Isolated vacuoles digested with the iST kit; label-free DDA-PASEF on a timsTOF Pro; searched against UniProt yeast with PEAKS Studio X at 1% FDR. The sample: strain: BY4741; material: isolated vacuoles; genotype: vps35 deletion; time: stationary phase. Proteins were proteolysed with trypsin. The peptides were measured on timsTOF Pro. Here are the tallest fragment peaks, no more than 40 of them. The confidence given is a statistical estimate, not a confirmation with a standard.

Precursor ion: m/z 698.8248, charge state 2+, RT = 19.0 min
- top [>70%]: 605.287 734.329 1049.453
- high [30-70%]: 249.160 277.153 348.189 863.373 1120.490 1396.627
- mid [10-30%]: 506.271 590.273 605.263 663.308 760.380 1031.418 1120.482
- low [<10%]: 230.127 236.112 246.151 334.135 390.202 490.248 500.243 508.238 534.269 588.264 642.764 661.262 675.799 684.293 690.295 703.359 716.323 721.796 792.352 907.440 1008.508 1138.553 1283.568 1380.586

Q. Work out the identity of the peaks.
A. y2 at 246.151; y4 at 508.238; y5 at 605.287; y6 at 734.329; y7 at 863.373; y8 at 1049.453; y9 at 1120.490; y10 at 1283.568; b2 at 277.153; b3 at 348.189; b4 at 534.269; b5 at 663.308; b6 at 792.352; y5-NH3 at 588.264; y6-H2O at 716.323; a2 at 249.160; a4 at 506.271; parent at 1396.627

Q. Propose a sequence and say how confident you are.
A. LYAWEEPMMAR
Estimated probability: 99%
Next best: none close

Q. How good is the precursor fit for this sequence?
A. The error is +2.5 ppm relative to the theoretical m/z of 698.8230.